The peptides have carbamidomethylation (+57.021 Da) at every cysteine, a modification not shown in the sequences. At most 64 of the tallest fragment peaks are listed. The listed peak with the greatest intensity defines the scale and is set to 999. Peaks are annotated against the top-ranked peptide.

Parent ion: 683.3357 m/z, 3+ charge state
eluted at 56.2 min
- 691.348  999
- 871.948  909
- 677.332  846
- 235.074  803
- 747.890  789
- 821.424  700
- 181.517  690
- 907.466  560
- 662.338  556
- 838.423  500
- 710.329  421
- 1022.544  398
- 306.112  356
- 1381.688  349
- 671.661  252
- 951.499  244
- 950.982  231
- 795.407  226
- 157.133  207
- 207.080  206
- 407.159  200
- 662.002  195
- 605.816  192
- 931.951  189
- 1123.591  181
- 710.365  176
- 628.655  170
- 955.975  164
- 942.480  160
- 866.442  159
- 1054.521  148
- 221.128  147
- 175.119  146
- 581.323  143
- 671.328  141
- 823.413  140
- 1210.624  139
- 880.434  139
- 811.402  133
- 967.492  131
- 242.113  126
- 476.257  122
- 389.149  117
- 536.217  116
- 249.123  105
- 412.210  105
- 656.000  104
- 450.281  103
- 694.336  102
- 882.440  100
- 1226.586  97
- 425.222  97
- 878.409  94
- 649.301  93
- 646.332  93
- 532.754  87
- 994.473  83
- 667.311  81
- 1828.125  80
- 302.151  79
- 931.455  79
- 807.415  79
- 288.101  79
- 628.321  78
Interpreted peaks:
175.119: y1
450.281: y3
581.323: y4
710.365: y5
838.423: y6
951.499: y7
476.257: y7^2
1022.544: y8
1123.591: y9
1210.624: y10
605.816: y10^2
1381.688: y12
691.348: y12^2
747.890: y13^2
821.424: y14^2
871.948: y15^2
907.466: y16^2
950.982: y17^2
235.074: b2
306.112: b3
407.159: b4
667.311: b6
242.113: b3-CH4SO
288.101: b3-H2O
389.149: b4-H2O
536.217: b5-H2O
649.301: b6-H2O
207.080: a2
662.002: prec-CH4SO^3
677.332: prec-H2O^3
221.128: internal TF-CO
249.123: internal TF
Plausible peptides: {"M[+15.9949]SATFIGNSTAIQEMFKR": "confident, 99%"}
Modified residues: oxidation on M1 | Monoisotopic mass: 2046.9867 Da | Precursor mass error: -0.7 ppm | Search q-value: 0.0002 | Precursor neutral mass: 2046.985 Da | Stretches of unproven order: G7-N8, F16-K17

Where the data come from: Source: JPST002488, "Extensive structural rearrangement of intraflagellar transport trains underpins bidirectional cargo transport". This sample is of Chlamydomonas reinhardtii origin. Experimental condition: strain: CC-4422 (dhc1b-3, mt+); genotype: dhc1b-3 temperature-sensitive dynein-2 heavy chain mutant; material: cilia; treatment: 34 °C for 10 hours, in situ DSSO cross-linking; medium: Tris-acetate-phosphate (TAP); extract: DSSO cross-linked peptides, size exclusion chromatography fraction; fraction: SEC C4. The peptides come from proteins digested with trypsin. Recorded on Orbitrap Eclipse.